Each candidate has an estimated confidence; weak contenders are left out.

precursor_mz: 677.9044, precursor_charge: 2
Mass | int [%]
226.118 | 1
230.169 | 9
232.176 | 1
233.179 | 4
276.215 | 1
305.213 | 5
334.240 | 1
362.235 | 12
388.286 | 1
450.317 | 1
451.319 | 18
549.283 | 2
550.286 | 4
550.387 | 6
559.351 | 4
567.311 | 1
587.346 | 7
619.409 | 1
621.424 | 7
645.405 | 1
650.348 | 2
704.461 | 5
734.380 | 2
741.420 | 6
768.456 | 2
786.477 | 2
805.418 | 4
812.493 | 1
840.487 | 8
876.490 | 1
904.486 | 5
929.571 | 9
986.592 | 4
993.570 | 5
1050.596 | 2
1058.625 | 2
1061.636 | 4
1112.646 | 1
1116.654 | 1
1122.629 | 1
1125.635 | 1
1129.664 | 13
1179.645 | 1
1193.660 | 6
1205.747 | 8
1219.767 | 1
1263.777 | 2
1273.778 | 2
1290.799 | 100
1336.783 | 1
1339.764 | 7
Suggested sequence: [TMTpro]-GPQM[Oxidation]AVK[TMTpro], 0.99
PTMs: a TMTpro tag on the N-terminus, oxidation on M4 and a TMTpro tag on K7
Formula: C47[13C]14H105N11[15N]4O16S
Calculated monoisotopic mass: 1353.7936 Da
Bond coverage: 5 of 6
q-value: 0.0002
Taxon: Mus musculus
Order taken from the database: P2-Q3
Peak labels: 305.21 tag ion | 334.24 a1 | 362.24 b1 | 451.32 y1 | 550.39 y2 | 559.35 a3 | 587.35 b3 | 621.42 y3 | 704.46 y4-CH4SO | 734.38 b4 | 741.42 b5-CH4SO | 768.46 y4 | 805.42 b5 | 840.49 b6-CH4SO | 876.49 a6 | 904.49 b6 | 929.57 y6-CH4SO | 993.57 y6

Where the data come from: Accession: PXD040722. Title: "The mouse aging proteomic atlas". The sample is from Mus musculus. Conditions of this sample: strain: C57BL/6J; genotype: wild type; mixed in run: ages 6, 15, 24 and 30 months. The sample was digested using trypsin. These spectra were measured on Orbitrap Fusion Lumos.